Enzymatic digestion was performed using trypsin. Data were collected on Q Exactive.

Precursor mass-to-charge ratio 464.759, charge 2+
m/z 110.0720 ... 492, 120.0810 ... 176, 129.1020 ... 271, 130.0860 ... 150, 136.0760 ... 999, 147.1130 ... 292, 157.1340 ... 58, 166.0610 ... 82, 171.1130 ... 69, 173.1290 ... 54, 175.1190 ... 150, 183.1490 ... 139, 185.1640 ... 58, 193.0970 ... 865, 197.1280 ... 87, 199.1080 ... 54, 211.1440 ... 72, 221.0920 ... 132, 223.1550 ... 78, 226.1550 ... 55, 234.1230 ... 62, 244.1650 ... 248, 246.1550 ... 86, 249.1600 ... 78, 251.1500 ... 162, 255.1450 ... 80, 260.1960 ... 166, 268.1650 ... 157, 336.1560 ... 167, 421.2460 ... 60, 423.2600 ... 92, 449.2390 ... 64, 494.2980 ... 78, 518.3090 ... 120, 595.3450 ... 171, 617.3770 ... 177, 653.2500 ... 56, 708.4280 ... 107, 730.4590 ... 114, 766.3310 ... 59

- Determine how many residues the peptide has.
  8 amino acid residues.

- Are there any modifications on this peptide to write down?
  None to report.

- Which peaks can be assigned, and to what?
  y1 at 147.11, y2 at 260.20, y3 at 423.26, y4 at 494.30, y5 at 595.35, y6 at 708.43, b2 at 221.09, y1-H2O at 129.10, y1-NH3 at 130.09, a2 at 193.10, TAY internal at 336.16, YLTA internal at 449.24, imm Y at 136.08

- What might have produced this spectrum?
  GYLTAYLK 0.99

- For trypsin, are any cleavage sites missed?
  It has none.

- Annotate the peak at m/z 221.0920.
  The peak at m/z 221.0920 comes from b2, that is, the first 2 residues (GY), charge 1+.